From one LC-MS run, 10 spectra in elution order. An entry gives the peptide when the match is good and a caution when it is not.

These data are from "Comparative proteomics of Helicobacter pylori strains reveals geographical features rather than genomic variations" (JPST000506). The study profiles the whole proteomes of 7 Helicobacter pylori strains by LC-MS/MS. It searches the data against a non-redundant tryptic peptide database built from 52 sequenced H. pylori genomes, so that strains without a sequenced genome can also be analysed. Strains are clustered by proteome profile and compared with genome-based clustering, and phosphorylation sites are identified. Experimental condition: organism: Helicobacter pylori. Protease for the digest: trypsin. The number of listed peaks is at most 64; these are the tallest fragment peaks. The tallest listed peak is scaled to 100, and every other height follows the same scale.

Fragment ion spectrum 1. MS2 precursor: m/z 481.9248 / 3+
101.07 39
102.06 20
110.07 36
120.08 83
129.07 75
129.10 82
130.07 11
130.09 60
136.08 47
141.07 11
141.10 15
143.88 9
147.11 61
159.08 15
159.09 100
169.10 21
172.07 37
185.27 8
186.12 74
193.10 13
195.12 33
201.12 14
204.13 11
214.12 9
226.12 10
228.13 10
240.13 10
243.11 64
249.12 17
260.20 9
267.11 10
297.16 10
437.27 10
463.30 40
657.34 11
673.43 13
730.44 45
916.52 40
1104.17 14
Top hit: AGNVGEWGEK(+57.02)VLK
Certainty: 40%
Close rivals: AGNVGEWGE(+57.02)KVLK - 35%
Fragment matches (best match): imm. W 159.09, y1-H2O+ 129.10, b2+ 129.07, internal NV-CO 186.12, b3+ 243.11, y1+ 147.11, y1-NH3+ 130.09, y6+ 730.44, y7+ 916.52, a2+ 101.07, internal GN 172.07, imm. E 102.06, y5+ 673.43, y2+ 260.20, internal NV 214.12

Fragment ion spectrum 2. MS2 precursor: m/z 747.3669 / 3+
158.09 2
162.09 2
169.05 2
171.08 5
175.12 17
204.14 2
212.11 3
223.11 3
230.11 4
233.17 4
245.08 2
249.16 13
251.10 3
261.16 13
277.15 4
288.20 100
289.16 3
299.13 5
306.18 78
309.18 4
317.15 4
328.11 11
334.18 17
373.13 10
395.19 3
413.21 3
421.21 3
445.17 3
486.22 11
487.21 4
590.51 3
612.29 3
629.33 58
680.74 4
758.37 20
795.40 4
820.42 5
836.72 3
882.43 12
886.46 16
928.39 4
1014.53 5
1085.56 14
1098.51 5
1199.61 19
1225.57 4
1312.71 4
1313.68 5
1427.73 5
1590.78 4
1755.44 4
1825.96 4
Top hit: (+57.02)-IYSTQYDINAQKEPEDLR
Certainty: 70%
Fragment matches: y2+ 288.20, a2+ 306.18, y5+ 629.33, y6+ 758.37, y10+ 1199.61, b2+ 334.18, y1+ 175.12, y7+ 886.46, y9+ 1085.56, y12+ 1427.73, y8+ 1014.53, internal STQ-H2O 299.13, internal TQ 230.11, y13+ 1590.78, internal STQ 317.15, b7+ 928.39, internal YS-CO 223.11, b3+ 421.21, y5-NH3+ 612.29, internal TQ-H2O 212.11, internal YS 251.10, internal ED 245.08, y1-NH3+ 158.09

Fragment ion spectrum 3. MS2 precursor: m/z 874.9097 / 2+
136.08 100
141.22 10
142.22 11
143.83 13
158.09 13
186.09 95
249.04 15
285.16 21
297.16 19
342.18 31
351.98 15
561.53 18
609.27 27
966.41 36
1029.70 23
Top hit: (+57.02)-AGVGVDNIDLESC(+57.02)SQK
Certainty: 40%
Fragment matches: b2+ 186.09, y8+ 966.41, b4+ 342.18, y5+ 609.27, b3+ 285.16, a2+ 158.09

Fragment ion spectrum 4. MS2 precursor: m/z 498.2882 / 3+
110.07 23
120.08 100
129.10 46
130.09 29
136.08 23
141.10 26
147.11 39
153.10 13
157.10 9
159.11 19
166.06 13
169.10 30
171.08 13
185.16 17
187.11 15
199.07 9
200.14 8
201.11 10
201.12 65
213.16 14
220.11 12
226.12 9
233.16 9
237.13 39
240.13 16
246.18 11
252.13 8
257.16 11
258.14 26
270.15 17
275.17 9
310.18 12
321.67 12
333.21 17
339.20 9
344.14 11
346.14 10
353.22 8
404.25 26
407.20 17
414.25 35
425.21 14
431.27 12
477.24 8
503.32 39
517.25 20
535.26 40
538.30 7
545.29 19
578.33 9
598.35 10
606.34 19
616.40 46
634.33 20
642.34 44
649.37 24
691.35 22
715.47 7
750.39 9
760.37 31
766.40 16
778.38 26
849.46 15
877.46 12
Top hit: (+57.02)-RYASVGSVIVASVK
Certainty: 60%
Fragment matches: y6+ 616.40, y1-H2O+ 129.10, b4+ 535.26, y5+ 503.32, y1+ 147.11, b7-H2O+ 760.37, y1-NH3+ 130.09, y4+ 404.25, b7+ 778.38, internal ASV 258.14, imm. Y 136.08, b6+ 691.35, b5+ 634.33, b4-H2O+ 517.25, a5+ 606.34, y3+ 333.21, internal ASV-H2O 240.13, a8+ 849.46, b8+ 877.46, y2+ 246.18, a7+ 750.39, y7+ 715.47

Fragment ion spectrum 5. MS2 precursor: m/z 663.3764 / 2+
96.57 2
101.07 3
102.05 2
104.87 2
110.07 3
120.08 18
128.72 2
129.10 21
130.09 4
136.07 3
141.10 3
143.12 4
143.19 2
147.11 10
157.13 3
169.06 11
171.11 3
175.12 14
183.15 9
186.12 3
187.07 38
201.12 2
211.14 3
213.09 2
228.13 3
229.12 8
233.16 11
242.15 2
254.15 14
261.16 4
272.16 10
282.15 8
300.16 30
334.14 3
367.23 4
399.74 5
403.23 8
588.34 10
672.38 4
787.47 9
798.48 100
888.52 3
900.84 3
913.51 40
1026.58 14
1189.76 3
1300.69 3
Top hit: EGIIDPLK(+57.02)VER
Certainty: 75%
Fragment matches: y6+ 798.48, y7+ 913.51, b2+ 187.07, b3+ 300.16, y1+ 175.12, y8+ 1026.58, b2-H2O+ 169.06, a3+ 272.16, y4+ 588.34, internal PL-CO 183.15, b3-H2O+ 282.15, y3+ 403.23, internal ID 229.12, y6++ 399.74, internal GI-CO 143.12, internal GI 171.11, internal PL 211.14, internal ID-CO 201.12, internal DP 213.09, a1+ 102.05

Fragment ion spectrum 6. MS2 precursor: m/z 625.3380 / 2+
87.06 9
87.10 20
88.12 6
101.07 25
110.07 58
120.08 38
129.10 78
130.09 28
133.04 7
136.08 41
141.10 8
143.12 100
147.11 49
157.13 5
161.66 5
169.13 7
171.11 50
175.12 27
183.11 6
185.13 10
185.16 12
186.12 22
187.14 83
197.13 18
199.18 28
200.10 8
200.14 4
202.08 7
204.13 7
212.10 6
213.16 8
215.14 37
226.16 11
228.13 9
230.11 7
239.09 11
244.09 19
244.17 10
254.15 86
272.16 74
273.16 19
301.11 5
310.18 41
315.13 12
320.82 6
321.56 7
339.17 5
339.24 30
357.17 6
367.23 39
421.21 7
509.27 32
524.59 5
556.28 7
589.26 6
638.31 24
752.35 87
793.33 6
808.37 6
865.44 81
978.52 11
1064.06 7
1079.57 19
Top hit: GLTLINEAQYK
Certainty: 90%
Modified residues: none
Fragment matches: a2+ 143.12, y6+ 752.35, b3-H2O+ 254.15, internal LT-CO 187.14, y7+ 865.44, y1-H2O+ 129.10, b3+ 272.16, b2+ 171.11, y1+ 147.11, y2+ 310.18, imm. Y 136.08, b4-H2O+ 367.23, internal LT 215.14, y4+ 509.27, y1-NH3+ 130.09, imm. Q 101.07, y5+ 638.31, internal NE 244.09, y9+ 1079.57, internal LT-H2O 197.13, internal NEA 315.13, y8+ 978.52, a3+ 244.17, imm. N 87.06, internal IN 228.13, internal AQ 200.10, y3-NH3+ 421.21, internal INE 357.17, internal INE-H2O 339.17, internal IN-CO 200.14

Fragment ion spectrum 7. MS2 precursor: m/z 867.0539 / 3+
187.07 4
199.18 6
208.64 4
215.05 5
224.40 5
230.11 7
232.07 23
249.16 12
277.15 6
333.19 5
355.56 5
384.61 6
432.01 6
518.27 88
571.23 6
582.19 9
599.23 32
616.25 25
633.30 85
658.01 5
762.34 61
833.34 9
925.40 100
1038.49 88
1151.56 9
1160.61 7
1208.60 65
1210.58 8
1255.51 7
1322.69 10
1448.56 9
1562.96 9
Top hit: AC(+57.02)NNGVSEGC(+57.02)TQLGIIYEN(+0.98)GQGTR
Certainty: 90%
Modified residues: carbamidomethylation on C2, carbamidomethylation on C10 and deamidation on N19
Fragment matches: y8+ 925.40, y5+ 518.27, y9+ 1038.49, y6+ 633.30, y11+ 1208.60, y7+ 762.34, b6-NH3+ 599.23, b6+ 616.25, b2+ 232.07, internal IY-CO 249.16, y10+ 1151.56, internal TQ 230.11, internal IY 277.15, y3+ 333.19, internal EG 187.07

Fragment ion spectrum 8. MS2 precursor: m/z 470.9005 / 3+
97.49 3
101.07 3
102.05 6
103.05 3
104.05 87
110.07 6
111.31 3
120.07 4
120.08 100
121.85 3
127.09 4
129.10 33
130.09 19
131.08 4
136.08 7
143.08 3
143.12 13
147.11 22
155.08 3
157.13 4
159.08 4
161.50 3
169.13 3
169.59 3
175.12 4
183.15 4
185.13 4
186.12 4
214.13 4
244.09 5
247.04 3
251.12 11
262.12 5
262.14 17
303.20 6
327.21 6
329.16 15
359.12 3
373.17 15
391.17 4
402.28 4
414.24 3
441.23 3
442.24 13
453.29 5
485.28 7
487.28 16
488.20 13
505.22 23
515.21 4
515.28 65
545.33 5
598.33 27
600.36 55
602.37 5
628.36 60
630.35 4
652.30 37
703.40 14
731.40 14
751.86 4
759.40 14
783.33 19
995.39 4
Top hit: (+57.02)-RIMGLMFNEDK
Certainty: 90%
Modified residues: carbamidomethylation on the N-terminus
Protein match: Chaperone protein DnaK (dnaK, P55994)
Fragment matches: imm. F 120.08, imm. M 104.05, b4+ 515.28, b5+ 628.36, a5+ 600.36, y5+ 652.30, y1-H2O+ 129.10, y4+ 505.22, y1+ 147.11, y1-NH3+ 130.09, y2+ 262.14, a4+ 487.28, y3-H2O+ 373.17, b6+ 759.40, y4-NH3+ 488.20, imm. E 102.05, b2+ 327.21, internal FN 262.12, internal NE 244.09, b1+ 214.13, b3-NH3+ 441.23

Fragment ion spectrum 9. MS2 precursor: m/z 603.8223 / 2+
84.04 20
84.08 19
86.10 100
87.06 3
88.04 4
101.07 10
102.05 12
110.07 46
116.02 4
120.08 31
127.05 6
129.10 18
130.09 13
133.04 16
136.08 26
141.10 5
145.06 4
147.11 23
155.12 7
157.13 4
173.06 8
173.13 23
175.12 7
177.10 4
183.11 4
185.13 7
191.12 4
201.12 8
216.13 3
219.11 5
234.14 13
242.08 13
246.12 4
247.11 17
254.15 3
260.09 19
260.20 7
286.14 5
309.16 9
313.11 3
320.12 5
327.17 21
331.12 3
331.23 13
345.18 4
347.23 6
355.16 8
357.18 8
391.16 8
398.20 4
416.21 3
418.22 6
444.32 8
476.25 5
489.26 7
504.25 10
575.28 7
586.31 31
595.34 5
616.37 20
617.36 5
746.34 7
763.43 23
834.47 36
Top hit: GN(+0.98)SIAFGDIAIK
Certainty: 99%
Modified residues: deamidation on N2
Protein match: Large ribosomal subunit protein uL16 (rplP, P56041)
Fragment matches: imm. L/I 86.10, y8+ 834.47, imm. F 120.08, y1+ 147.11, y7+ 763.43, internal SI-CO 173.13, y6+ 616.37, b3+ 260.09, imm. K-NH3 84.08, y1-H2O+ 129.10, b3-H2O+ 242.08, y1-NH3+ 130.09, y3+ 331.23, internal AFGD 391.16, y4+ 444.32, internal SI 201.12, internal GDIA 357.18, b4-H2O+ 355.16, b2+ 173.06, y2+ 260.20, internal IA 185.13, internal AF 219.11, internal FGD 320.12, internal GDI 286.14, internal SI-H2O 183.11, internal IA-CO 157.13, internal AF-CO 191.12, a2+ 145.06, imm. D 88.04

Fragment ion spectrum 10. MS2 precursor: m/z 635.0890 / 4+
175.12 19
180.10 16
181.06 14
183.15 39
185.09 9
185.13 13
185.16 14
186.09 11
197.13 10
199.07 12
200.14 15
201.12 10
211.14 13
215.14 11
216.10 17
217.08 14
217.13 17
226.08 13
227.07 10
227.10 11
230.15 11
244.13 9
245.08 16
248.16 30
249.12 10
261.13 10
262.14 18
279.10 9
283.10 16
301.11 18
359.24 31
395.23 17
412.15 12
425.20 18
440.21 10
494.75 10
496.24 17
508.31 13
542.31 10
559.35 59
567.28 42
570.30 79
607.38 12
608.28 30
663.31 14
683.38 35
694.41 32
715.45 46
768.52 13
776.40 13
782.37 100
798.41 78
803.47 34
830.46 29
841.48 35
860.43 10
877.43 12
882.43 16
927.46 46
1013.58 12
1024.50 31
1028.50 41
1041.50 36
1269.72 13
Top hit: (+57.02)-RLNELDENPINDKVDGVSLLAR
Certainty: 35%
Fragment matches: b4+ 570.30, b6+ 798.41, y5+ 559.35, b7+ 927.46, y7+ 715.45, b8+ 1041.50, b5+ 683.38, y3+ 359.24, b18-H2O++ 1024.50, y8+ 830.46, y1+ 175.12, internal PIND 440.21, internal GVS 244.13